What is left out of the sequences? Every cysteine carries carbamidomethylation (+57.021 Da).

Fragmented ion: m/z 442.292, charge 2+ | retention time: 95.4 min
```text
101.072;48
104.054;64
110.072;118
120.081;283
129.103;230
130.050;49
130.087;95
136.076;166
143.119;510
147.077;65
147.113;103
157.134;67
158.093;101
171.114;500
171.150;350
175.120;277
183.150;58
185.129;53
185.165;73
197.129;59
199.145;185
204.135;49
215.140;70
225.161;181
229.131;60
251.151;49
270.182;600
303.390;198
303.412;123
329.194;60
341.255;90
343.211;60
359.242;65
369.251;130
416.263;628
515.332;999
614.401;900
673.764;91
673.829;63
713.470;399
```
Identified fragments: 175.120 y1+ +R; 359.242 y3+ +LA; 416.263 y4+ +G; 515.332 y5+ +V; 614.401 y6+ +V; 713.470 y7+ +V; 171.114 b2+ +GL; 270.182 b3+ +V; 369.251 b4+ +V; 158.093 y1-NH3+; 229.131 y2-NH3+; 143.119 a2+; 341.255 a4+; 157.134 internal-LA-CO; 171.150 internal-VV-CO; 185.129 internal-LA; 199.145 internal-VV
Plausible peptides:
- GLVVVGLAR | secure, 99%
Molecular formula: C40H74N12O10
Monoisotopic mass: 882.5651 Da
Matched intensity: 72%
Protein: RH17287p (Dmel\CG9360, Q9VYU9)
Position in protein: 30-38
Taxon: Drosophila melanogaster
Order not shown by the fragments: G1-L2, L7-A8

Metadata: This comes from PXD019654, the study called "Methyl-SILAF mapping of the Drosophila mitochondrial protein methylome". The analysed material came from Drosophila melanogaster. The peptides come from proteins digested with trypsin. Peptides were fragmented with HCD.